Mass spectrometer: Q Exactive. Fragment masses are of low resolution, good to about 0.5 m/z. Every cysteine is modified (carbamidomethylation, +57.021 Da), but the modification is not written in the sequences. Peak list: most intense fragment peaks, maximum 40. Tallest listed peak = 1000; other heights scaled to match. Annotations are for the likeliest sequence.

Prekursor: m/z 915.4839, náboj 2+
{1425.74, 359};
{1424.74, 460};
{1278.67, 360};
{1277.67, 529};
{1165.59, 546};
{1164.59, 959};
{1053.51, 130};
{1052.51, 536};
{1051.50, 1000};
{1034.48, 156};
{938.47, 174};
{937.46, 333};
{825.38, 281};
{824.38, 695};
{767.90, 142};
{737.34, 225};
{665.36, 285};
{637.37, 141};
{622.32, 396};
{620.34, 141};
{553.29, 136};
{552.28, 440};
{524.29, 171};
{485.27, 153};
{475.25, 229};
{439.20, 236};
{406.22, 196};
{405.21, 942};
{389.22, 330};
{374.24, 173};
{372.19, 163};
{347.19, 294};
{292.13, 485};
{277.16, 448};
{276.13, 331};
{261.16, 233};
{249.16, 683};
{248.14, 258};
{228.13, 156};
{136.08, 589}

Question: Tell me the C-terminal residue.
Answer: Lysine (K)

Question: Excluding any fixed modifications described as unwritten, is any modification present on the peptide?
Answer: Yes, as follows: acetylation on the N-terminus.

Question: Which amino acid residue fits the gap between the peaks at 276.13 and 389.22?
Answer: The spacing of 113.09 matches leucine or isoleucine (L/I), whose residue mass is 113.08.

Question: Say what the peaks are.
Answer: 136.08: imm. Y | 249.16: a2 | 276.13: y2 | 277.16: b2 | 372.19: y3-NH3 | 389.22: y3 | 405.21: b3 | 406.22: b3 13C | 475.25: y8++ | 524.29: a4 | 552.28: y4 or b4 | 637.37: a5 | 665.36: b5 | 1165.59: y10 | 1278.67: y11 or b11 | 1425.74: y12

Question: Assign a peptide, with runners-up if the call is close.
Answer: {"[Acetyl]-HPQFIGCLIAVYLEK": "99%"}

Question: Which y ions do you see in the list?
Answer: y2, y3, y8, y10 and y12.

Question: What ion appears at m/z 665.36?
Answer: The m/z 665.36 peak is b5, meaning the first 5 residues (HPQFI), charge 1+.

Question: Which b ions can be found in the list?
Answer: b2, b3 and b5.

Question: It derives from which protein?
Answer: Putative heat shock protein HSP 90-beta 4 (HSP90AB4P, Q58FF6), residues 180 to 194.